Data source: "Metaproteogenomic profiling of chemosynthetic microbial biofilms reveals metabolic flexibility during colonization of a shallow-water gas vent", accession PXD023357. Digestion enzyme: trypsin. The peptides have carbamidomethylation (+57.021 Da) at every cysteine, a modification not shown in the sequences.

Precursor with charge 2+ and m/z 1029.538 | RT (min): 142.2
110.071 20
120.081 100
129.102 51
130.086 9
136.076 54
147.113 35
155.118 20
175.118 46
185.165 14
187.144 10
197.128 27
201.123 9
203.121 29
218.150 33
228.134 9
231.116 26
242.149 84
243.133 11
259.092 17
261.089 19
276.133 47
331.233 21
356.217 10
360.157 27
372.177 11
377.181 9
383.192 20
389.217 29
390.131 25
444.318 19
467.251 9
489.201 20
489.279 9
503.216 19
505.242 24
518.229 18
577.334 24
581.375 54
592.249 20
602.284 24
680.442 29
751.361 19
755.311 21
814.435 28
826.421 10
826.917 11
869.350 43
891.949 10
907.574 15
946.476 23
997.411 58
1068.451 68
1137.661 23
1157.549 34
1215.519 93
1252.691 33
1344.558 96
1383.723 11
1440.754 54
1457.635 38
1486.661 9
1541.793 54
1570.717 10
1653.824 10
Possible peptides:
* GAIFQTGMDTENIVHLIAK	0.99
Explained intensity: 38%
Cleavages seen: 14 of 18
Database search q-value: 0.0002
Neutral mass: 2057.061 Da
Ion assignments: immonium F at 120.081; b3 at 242.149; y5 at 581.375; y13 at 1440.754; y14 at 1541.793; y1-H2O at 129.102; y1 at 147.113; y2 at 218.150; y11 at 1252.691; b4 at 389.217; y6 at 680.442; y10 at 1137.661; y3 at 331.233; immonium H at 110.071; y4 at 444.318; y8 at 907.574; y12 at 1383.723; y15-NH3^2 at 826.917; y15-H2O^2 at 826.421; FQT internal at 377.181; y1-NH3 at 130.086; y2-NH3 at 201.123